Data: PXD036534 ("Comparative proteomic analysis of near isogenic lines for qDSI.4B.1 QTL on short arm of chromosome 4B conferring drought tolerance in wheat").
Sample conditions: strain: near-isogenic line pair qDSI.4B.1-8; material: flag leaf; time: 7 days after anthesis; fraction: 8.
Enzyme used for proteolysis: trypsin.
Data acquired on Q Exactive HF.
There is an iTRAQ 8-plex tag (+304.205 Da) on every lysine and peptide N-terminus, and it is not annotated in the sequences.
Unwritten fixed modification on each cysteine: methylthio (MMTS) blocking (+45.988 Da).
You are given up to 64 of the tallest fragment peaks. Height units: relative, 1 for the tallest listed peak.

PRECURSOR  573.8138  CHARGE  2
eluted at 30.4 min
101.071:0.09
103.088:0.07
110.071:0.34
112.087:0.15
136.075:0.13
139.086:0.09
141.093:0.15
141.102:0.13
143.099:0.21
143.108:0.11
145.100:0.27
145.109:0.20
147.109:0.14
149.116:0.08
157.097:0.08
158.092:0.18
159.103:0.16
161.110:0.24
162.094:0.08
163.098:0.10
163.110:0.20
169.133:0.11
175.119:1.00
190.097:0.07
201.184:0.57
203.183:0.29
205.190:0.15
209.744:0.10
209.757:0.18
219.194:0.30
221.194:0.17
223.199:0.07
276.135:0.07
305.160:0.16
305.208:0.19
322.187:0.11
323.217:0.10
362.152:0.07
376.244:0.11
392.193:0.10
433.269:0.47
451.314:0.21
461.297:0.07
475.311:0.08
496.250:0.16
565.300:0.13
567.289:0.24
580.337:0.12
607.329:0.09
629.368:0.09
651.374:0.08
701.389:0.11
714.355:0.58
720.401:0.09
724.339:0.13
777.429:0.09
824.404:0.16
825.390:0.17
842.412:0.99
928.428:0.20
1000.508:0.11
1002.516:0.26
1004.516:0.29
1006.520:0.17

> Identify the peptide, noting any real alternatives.
QFASSFR (prob. 0.98)

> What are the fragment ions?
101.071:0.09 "imm Q"
103.088:0.07 "unassigned"
110.071:0.34 "unassigned"
112.087:0.15 "imm R-NH3"
136.075:0.13 "unassigned"
139.086:0.09 "unassigned"
141.093:0.15 "unassigned"
141.102:0.13 "unassigned"
143.099:0.21 "unassigned"
143.108:0.11 "unassigned"
145.100:0.27 "unassigned"
145.109:0.20 "unassigned"
147.109:0.14 "unassigned"
149.116:0.08 "unassigned"
157.097:0.08 "unassigned"
158.092:0.18 "y1-NH3"
159.103:0.16 "unassigned"
161.110:0.24 "unassigned"
162.094:0.08 "unassigned"
163.098:0.10 "unassigned"
163.110:0.20 "unassigned"
169.133:0.11 "unassigned"
175.119:1.00 "y1"
190.097:0.07 "unassigned"
201.184:0.57 "unassigned"
203.183:0.29 "unassigned"
205.190:0.15 "unassigned"
209.744:0.10 "unassigned"
209.757:0.18 "unassigned"
219.194:0.30 "unassigned"
221.194:0.17 "unassigned"
223.199:0.07 "unassigned"
276.135:0.07 "unassigned"
305.160:0.16 "y2-NH3"
305.208:0.19 "unassigned"
322.187:0.11 "y2"
323.217:0.10 "unassigned"
362.152:0.07 "unassigned"
376.244:0.11 "unassigned"
392.193:0.10 "y3-NH3"
433.269:0.47 "b1"
451.314:0.21 "unassigned"
461.297:0.07 "unassigned"
475.311:0.08 "unassigned"
496.250:0.16 "y4"
565.300:0.13 "prec-NH3 2+"
567.289:0.24 "y5"
580.337:0.12 "b2"
607.329:0.09 "unassigned"
629.368:0.09 "unassigned"
651.374:0.08 "b3"
701.389:0.11 "unassigned"
714.355:0.58 "y6"
720.401:0.09 "b4-H2O"
724.339:0.13 "unassigned"
777.429:0.09 "unassigned"
824.404:0.16 "unassigned"
825.390:0.17 "unassigned"
842.412:0.99 "unassigned"
928.428:0.20 "unassigned"
1000.508:0.11 "unassigned"
1002.516:0.26 "unassigned"
1004.516:0.29 "unassigned"
1006.520:0.17 "unassigned"

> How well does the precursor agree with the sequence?
The calculated value is m/z 573.8141, and the resulting error is -0.5 ppm.

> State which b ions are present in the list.
b1, b2 and b3.